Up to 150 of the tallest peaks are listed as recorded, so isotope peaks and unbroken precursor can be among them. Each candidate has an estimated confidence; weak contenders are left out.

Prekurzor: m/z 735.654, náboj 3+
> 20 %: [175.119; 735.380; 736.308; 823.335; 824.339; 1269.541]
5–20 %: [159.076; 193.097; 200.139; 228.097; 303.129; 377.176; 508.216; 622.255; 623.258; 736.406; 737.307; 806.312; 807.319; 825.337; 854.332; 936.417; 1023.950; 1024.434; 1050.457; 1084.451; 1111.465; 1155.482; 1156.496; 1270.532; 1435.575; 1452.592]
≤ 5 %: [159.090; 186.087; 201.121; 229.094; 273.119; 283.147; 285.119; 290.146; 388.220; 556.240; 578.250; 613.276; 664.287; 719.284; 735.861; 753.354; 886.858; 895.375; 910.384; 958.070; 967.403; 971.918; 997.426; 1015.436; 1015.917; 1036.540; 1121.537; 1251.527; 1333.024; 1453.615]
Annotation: 175.119 is y1; 290.146 is y2; 377.176 is y3; 508.216 is y4; 622.255 is y5; 823.335 is y7; 936.417 is y8; 1050.457 is y9; 1452.592 is y13; 895.375 is y16(2+); 1023.950 is y19(2+); 159.076 is b2; 303.129 is b4; 753.354 is b8; 1084.451 is b11; 1155.482 is b12; 578.250 is b12(2+); 1269.541 is b13; 1015.917 is b20(2+); 273.119 is y2-17; 719.284 is y6-17; 806.312 is y7-17; 1435.575 is y13-17; 886.858 is y16-17(2+); 971.918 is y18-17(2+); 1015.436 is y19-17(2+); 228.097 is b3-18; 285.119 is b4-18; 1251.527 is b13-18; 186.087 is internal-AN; 201.121 is internal-IS; 229.094 is internal-NN; 623.258 is y5 13C; 807.319 is y7-17 13C; 824.339 is y7 13C; 825.337 is y7 13C2
Hits:
- ASSGIEAHSDEANISNNMSDR, 0.99
Chemical formula: C85H137N29O38S; Explained intensity: 63%; Precursor neutral mass: 2203.940 Da; Residues whose order the peaks leave open: A1-S2, S3-G4, E6-H8, S9-E11, S15-N16

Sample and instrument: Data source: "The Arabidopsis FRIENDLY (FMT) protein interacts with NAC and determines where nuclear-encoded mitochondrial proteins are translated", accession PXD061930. This one is from Arabidopsis thaliana. The proteins underwent trypsin digestion. These spectra were measured on Q Exactive Plus.